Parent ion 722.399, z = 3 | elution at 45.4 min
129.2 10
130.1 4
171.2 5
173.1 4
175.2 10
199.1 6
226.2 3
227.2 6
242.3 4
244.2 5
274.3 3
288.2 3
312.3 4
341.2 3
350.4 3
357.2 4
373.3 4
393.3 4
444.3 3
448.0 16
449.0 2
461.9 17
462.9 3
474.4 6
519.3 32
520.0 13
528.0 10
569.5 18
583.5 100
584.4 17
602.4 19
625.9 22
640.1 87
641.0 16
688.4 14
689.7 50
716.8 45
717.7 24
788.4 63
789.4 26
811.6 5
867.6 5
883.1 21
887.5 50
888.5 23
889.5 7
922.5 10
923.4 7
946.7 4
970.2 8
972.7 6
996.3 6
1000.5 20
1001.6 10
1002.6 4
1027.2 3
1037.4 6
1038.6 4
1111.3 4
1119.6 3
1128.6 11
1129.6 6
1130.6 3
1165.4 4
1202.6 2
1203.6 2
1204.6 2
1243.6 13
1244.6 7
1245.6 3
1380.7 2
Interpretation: ILFRGTPHDQLVGEQTVVR
Confidence: very strong
Molecular formula: C96H157N29O28 | Matched intensity: 71% | Backbone bonds with an ion: 13 of 18 | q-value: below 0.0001 | Protein match: Myotubularin-related protein 13 (Sbf2, E9PXF8) | Measured neutral mass: 2164.175 Da
Fragment annotation: {"y1": 175.2, "a2": 199.1, "b2": 227.2, "y2": 274.3, "y3": 373.3, "b7++": 393.3, "y8++": 444.3, "b8++": 461.9, "y4": 474.4, "b9++": 519.3, "b10++": 583.5, "y5": 602.4, "b11++": 640.1, "b6": 688.4, "b12++": 689.7, "p-H2O+++": 716.8, "y7": 788.4, "y7 13C": 789.4, "y8": 887.5, "y8 13C": 888.5, "b8": 922.5, "b8 13C": 923.4, "b17++": 946.7, "y17++": 970.2, "b18++": 996.3, "y9": 1000.5, "y9 13C": 1001.6, "y10": 1128.6, "y10 13C": 1129.6, "y11": 1243.6, "y11 13C": 1244.6, "y12": 1380.7}

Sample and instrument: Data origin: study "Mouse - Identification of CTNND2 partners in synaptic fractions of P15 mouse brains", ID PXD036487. Sample from Mus musculus. The sample: strain: Swiss; material: brain synaptic membrane fraction; time: postnatal day 15. Protease used: trypsin. Spectra were recorded on Orbitrap Fusion using HCD fragmentation. Fragment tolerance: 0.5 m/z.